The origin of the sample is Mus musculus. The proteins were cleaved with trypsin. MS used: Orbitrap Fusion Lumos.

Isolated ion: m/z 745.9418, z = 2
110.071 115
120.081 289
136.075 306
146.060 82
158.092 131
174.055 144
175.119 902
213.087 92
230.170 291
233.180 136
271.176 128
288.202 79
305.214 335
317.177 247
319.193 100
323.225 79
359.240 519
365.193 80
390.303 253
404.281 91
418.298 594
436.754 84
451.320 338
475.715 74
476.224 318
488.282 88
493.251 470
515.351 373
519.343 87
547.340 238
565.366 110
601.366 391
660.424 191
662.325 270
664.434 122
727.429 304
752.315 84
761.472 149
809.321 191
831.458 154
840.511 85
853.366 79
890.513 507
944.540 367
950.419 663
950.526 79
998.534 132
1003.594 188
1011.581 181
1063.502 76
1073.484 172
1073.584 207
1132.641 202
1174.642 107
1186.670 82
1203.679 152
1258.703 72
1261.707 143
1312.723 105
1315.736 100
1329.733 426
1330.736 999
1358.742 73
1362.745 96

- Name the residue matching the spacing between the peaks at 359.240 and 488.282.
  The spacing of 129.042 matches glutamate (E), whose residue mass is 129.043.

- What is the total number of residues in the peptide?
  10 residues.

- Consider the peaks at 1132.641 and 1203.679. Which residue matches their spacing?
  The distance between the peaks is 71.038, which fits the residue mass of alanine (A), 71.037.

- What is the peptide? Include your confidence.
    (tmtpro)-LELTELEAIR 0.99

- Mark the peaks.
    158.09 y1-NH3
  175.12 y1
  271.18 y2-NH3
  288.20 y2
  305.21 cleaved tag
  359.24 y3
  390.30 a1
  418.30 b1
  488.28 y4
  519.34 a2
  547.34 b2
  601.37 y5
  660.42 b3
  761.47 b4
  831.46 y7
  890.51 b5
  944.54 y8
  1003.59 b6
  1073.58 y9
  1132.64 b7
  1203.68 b8